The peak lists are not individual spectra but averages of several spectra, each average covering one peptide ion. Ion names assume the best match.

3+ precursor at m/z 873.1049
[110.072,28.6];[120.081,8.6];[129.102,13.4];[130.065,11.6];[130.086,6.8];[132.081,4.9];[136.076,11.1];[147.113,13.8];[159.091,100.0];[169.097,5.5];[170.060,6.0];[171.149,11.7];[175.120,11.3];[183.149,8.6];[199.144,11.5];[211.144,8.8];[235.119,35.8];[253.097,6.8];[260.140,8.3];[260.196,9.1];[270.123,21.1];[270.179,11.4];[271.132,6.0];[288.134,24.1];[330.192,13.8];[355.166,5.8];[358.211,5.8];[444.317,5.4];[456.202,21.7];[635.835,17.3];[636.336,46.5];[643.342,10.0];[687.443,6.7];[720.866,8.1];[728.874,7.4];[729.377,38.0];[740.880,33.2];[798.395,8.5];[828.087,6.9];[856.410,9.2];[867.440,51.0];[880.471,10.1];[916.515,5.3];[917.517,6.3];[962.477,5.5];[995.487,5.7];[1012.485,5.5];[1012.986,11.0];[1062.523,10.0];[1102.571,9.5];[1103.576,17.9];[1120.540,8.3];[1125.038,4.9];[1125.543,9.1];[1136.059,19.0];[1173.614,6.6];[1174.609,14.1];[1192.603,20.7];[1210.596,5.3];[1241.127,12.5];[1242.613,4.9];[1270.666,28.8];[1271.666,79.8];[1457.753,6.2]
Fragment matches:
110.072 → immonium H
120.081 → immonium F
129.102 → y1-H2O
130.086 → y1-NH3
147.113 → y1
171.149 → a2
199.144 → b2
270.179 → b3
867.440 → prec-NH3^3+
1125.038 → y22^2+
1125.543 → y22^2+ isotope
1136.059 → b23^2+
Top candidate: VVAVTACPTGVAHTFMAAEAIETEAK (60%)

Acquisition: Species of origin: Escherichia coli. Method used for fragmentation: HCD.